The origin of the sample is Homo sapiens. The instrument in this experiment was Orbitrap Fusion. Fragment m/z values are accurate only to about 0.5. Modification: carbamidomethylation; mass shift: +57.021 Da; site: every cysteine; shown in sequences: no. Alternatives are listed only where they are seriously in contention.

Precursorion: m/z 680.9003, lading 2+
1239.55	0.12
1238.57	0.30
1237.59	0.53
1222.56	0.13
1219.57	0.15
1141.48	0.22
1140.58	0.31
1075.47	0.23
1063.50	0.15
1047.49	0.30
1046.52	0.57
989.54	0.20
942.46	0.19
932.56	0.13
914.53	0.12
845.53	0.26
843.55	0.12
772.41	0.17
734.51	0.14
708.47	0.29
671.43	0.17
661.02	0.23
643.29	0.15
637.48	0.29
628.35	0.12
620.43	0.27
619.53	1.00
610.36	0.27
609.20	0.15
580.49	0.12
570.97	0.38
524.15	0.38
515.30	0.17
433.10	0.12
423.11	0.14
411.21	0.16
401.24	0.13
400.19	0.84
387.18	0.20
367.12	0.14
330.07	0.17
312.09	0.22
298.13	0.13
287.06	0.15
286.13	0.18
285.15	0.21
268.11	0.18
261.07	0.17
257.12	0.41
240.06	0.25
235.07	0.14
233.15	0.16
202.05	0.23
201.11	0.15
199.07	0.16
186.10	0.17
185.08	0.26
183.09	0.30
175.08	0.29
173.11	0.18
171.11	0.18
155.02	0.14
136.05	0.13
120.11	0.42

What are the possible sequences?
SGGLGGSHALLLLR[+10.0083] [near certain, 99%]

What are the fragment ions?
mz,ion
185.08,y1
202.05,b3
298.13,y2
411.21,b6-H2O or y3
580.49,y11++
619.53,y5-H2O
637.48,y5
708.47,y6
845.53,y7
914.53,y8-H2O
932.56,y8
989.54,y9
1046.52,y10
1047.49,y10 13C
1063.50,b12

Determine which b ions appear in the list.
b3 and b12.

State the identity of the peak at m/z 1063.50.
The m/z 1063.50 peak is b12, meaning the first 12 residues (SGGLGGSHALLL), charge 1+.

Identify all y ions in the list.
y1, y2, y5, y6, y7, y8, y9, y10 and y11.